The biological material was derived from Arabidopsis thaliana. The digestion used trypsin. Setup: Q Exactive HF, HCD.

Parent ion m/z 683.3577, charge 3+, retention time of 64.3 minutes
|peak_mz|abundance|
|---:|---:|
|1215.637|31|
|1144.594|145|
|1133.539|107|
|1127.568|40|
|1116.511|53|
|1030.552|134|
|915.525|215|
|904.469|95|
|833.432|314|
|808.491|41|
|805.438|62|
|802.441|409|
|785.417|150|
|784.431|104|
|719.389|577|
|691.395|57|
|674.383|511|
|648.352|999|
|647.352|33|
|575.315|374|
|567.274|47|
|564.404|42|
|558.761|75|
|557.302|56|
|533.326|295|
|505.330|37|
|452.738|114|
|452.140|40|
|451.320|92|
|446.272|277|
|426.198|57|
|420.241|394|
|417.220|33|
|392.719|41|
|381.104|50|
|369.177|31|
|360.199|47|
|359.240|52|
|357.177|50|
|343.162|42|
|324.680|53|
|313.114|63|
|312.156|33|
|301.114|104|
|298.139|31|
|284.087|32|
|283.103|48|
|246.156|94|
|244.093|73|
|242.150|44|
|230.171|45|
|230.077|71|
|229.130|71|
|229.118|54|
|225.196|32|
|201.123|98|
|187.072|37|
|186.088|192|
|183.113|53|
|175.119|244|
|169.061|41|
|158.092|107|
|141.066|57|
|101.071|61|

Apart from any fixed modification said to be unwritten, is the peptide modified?
Yes; a TMTpro tag on the N-terminus.

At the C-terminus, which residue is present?
Arginine (R).

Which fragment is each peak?
y1 +R	175.119
y2 +A	246.156
y3 +L	359.240
y4 +S	446.272
y5 +E	575.315
y6 +V	674.383
y7 +Q	802.441
y8 +L	915.525
y9 +D	1030.552
y10 +N	1144.594
y11 +A	1215.637
b1 +[+304.2071]-D	420.241
b2 +I	533.326
b3 +D	648.352
b4 +A	719.389
b5 +N	833.432
b6 +A	904.469
b8 +ND	1133.539
y1-NH3	158.092
y2-NH3	229.130
y5-H2O	557.302
y7-H2O	784.431
y7-NH3	785.417
y7-H2O²⁺	392.719
y10-NH3	1127.568
b8-NH3	1116.511
a2	505.330
a4	691.395
a5	805.438
internal-SL-H2O	183.113
internal-AN	186.088
internal-DA	187.072
internal-SL	201.123
internal-ID	229.118
internal-ND	230.077
internal-LQ	242.150
internal-DAN	301.114
internal-NDL	343.162
internal-DLQ	357.177
Q immonium	101.071

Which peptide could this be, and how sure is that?
[+304.2071]-DIDANANDLQVESLAR (99%)

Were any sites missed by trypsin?
It has none.

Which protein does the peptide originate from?
Cysteine proteinase inhibitor 1 (CYS1, Q945Q1), residues 15 to 30 (other genes whose proteins hold it: 2).

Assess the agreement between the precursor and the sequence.
Calculation gives m/z 683.3575, hence an error of +0.3 ppm.